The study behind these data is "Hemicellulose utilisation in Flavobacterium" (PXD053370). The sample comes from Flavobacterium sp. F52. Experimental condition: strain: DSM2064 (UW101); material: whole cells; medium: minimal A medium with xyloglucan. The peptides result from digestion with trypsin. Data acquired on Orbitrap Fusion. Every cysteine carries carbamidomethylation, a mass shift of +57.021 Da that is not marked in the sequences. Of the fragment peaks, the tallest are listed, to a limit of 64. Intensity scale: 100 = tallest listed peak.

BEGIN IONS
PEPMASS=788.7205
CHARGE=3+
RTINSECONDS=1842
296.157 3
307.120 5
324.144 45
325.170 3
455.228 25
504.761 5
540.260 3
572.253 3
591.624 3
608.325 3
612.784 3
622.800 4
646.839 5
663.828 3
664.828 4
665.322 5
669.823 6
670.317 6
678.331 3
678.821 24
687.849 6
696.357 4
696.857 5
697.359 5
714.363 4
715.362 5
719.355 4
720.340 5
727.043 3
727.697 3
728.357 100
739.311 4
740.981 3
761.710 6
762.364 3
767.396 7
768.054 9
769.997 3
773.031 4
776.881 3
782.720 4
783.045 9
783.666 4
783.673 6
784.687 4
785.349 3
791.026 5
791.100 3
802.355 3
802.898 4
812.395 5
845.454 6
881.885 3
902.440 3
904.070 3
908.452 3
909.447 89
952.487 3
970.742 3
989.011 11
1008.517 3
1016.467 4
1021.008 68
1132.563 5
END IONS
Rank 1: WHPEKPYGM(ox)TLVPGGSFIM(ox)GK
Assignment confidence: very likely, 90%
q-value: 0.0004
Fragment assignments: 812.395 = y8; 909.447 = y9; 455.228 = y9^2+; 1008.517 = y10; 504.761 = y10^2+; 1021.008 = y19^2+; 324.144 = b2; 678.331 = b5; 678.821 = b11^2+; 728.357 = b12^2+; 776.881 = b13^2+; 845.454 = y9-CH4SO; 989.011 = y19-CH4SO^2+; 669.823 = b11-H2O^2+; 719.355 = b12-H2O^2+; 782.720 = precursor-H2O^3+; 783.045 = precursor-NH3^3+